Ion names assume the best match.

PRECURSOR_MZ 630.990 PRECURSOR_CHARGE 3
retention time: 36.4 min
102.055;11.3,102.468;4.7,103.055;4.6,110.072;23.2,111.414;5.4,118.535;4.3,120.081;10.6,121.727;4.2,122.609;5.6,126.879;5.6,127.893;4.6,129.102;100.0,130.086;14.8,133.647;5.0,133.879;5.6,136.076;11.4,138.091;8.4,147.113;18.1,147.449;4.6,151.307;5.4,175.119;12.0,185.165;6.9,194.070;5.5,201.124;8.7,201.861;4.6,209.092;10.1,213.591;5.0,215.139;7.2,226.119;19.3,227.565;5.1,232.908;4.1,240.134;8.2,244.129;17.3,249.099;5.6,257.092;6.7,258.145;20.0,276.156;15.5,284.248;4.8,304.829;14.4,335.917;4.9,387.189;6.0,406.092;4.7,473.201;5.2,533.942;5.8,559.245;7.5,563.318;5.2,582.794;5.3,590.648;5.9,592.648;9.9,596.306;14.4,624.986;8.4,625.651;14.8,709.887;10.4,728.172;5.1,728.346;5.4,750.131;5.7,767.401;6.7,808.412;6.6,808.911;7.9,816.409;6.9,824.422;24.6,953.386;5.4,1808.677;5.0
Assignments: 147.113 is y1, 276.156 is y2, 709.887 is y12^2+, 767.401 is y13^2+, 824.422 is y14^2+, 592.648 is y15^3+, 244.129 is b2, 473.201 is b4, 808.412 is b14^2+, 129.102 is y1-H2O, 130.086 is y1-NH3, 258.145 is y2-H2O, 387.189 is y3-H2O, 226.119 is b2-H2O, 624.986 is precursor-H2O^3+, 102.055 is E immonium, 120.081 is F immonium, 808.911 is b14^2+ 13C
Match: DKNDQSVRPVFSIEEK - probable, 90%
Modified residues: none
Formula: C81H131N23O29
Theoretical neutral mass: 1889.9483 Da
Matched intensity: 50%
Source protein: Uncharacterized lipoprotein YjhA (yjhA, O34725)
Organism: Bacillus subtilis
Observed mass: 1889.948 Da

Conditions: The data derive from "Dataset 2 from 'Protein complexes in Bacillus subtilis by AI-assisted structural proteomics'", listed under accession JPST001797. The biological source of the sample is Bacillus subtilis subsp. subtilis str. 168. Recorded for this sample: strain: 168; material: cell debris (insoluble fraction); treatment: in-cell crosslinking with DSSO; fraction: SCX 14. The proteins had been digested by trypsin. Data were collected on Q Exactive HF.